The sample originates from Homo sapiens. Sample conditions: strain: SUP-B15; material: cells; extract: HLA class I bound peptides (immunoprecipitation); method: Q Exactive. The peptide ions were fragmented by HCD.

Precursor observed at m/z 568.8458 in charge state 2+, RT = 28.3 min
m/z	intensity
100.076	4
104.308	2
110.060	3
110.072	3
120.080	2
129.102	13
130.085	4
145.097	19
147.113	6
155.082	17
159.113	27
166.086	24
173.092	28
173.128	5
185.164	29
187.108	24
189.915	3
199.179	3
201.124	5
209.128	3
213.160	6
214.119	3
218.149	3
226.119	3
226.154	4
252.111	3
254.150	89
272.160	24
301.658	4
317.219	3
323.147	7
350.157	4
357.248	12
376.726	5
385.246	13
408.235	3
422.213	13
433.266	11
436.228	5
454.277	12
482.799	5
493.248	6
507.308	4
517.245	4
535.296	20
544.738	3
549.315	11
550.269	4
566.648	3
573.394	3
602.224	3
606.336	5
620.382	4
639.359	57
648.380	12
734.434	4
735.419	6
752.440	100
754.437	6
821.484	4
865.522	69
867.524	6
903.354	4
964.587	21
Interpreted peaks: 147.113 y1+, 218.149 y2+, 317.219 y3+, 454.277 y4+, 639.359 y6+, 752.440 y7+, 376.726 y7++, 865.522 y8+, 433.266 y8++, 964.587 y9+, 482.799 y9++, 173.092 b2+, 272.160 b3+, 385.246 b4+, 129.102 y1-H2O+, 130.085 y1-NH3+, 201.124 y2-NH3+, 735.419 y7-NH3+, 155.082 b2-H2O+, 254.150 b3-H2O+, 145.097 a2+, 357.248 a4+, 185.164 internal-VI-CO, 213.160 internal-VI, 252.111 internal-NH, 323.147 internal-ANH, 422.213 internal-ANHV, 436.228 internal-LANH, 110.072 H immonium
Sequence: ATVILANHVAK (prob. 99%)
Modifications: none; Chemical formula: C51H89N15O14; Cleavages seen: 8 of 10; From protein: DNA replication licensing factor MCM2 (MCM2, P49736); Organism: Homo sapiens; Stretches of unproven order: A1-T2, A6-N7